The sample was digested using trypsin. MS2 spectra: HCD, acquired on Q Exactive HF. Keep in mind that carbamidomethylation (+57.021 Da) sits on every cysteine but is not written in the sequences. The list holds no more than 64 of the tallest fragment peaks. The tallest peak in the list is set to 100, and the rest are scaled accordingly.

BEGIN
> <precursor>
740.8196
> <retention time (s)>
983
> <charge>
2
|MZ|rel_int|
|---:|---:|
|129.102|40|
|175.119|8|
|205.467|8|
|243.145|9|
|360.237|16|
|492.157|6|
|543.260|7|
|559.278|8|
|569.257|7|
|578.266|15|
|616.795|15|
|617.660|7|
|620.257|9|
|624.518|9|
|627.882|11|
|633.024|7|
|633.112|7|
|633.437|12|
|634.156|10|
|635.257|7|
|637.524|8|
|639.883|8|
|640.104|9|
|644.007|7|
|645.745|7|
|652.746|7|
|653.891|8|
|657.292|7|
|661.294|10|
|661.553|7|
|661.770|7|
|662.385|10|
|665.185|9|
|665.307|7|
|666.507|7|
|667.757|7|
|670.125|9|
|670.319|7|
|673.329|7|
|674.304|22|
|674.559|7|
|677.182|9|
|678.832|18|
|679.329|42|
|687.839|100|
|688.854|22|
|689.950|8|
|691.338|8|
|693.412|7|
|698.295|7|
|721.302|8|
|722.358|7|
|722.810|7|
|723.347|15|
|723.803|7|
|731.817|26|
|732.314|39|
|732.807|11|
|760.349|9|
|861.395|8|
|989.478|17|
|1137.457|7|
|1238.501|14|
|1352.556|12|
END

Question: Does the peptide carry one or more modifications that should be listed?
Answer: No, there is none to report.

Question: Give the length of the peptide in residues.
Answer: It has 13 residues.

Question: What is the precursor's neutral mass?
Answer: Using (m/z − 1.00728) × 2, the mass is 1479.625 Da.

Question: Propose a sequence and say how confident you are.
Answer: {"KNTGTEETKQDDD": "high"}

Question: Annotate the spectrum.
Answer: b2 = 243.145 | y4 = 492.157 | b10^2 = 559.278 | b11^2 = 616.795 | y5 = 620.257 | b12-18^2 = 665.307 | b12^2 = 674.304 | y6 = 721.302 | parent-18^2 = 731.817 | parent-17^2 = 732.314 | b7 = 760.349 | b8 = 861.395 | b9 = 989.478 | y10 = 1137.457 | y11 = 1238.501 | y12 = 1352.556

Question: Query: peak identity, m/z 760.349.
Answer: m/z 760.349 is due to b7, that is, the first 7 residues (KNTGTEE), charge 1+.

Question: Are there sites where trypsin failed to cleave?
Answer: Yes: after K1 and K9 (2 in all).

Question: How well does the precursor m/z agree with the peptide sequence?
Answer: Against the calculated m/z of 740.8235, the error is -5.3 ppm.